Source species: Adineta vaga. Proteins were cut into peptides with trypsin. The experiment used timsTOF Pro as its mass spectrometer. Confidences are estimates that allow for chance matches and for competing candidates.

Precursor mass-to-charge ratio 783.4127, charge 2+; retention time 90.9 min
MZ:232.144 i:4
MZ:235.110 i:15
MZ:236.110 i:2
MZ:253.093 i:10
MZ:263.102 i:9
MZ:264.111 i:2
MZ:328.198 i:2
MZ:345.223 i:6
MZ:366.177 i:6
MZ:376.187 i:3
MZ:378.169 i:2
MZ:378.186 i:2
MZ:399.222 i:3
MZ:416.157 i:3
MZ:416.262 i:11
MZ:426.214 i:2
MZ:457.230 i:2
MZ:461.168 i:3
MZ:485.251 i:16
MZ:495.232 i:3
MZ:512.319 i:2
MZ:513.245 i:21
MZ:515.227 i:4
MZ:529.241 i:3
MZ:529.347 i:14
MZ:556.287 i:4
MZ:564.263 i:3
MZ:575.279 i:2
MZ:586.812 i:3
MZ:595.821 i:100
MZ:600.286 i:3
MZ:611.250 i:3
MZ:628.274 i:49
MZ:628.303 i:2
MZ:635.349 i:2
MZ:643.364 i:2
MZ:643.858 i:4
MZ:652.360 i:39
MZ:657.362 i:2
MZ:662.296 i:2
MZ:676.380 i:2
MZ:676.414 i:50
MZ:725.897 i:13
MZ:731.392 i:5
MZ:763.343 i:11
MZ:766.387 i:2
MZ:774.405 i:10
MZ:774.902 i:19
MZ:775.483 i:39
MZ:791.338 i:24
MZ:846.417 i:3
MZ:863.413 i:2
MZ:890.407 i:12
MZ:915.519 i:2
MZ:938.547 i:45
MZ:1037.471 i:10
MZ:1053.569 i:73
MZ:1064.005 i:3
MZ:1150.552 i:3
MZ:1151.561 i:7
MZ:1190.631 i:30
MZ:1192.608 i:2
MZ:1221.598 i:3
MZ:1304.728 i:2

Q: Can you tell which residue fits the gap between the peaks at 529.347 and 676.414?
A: The gap equals 147.067 and corresponds to phenylalanine (F), which has a residue mass of 147.068.

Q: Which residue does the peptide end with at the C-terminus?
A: Arginine, R.

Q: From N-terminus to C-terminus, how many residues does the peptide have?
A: 13 residues.

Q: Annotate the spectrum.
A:
232.144 y2
345.223 y3
416.262 y4
529.347 y5
676.414 y6
775.483 y7
938.547 y8
1053.569 y9
1190.631 y10
595.821 y10^2
652.360 y11^2
725.897 y12^2
263.102 b2
376.187 b3
513.245 b4
628.274 b5
791.338 b6
890.407 b7
1037.471 b8
1150.552 b9
1221.598 b10
328.198 y3-NH3
512.319 y5-NH3
586.812 y10-H2O^2
643.364 y11-H2O^2
495.232 b4-H2O
235.110 a2
485.251 a4
763.343 a6
774.405 prec-H2O^2
774.902 prec-NH3^2
253.093 internal HD
366.177 internal LHD
378.169 internal DYV
416.157 internal HDY
515.227 internal HDYV
529.241 internal LHDY

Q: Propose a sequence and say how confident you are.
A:
1. DFLHDYVFLAIGR | 99%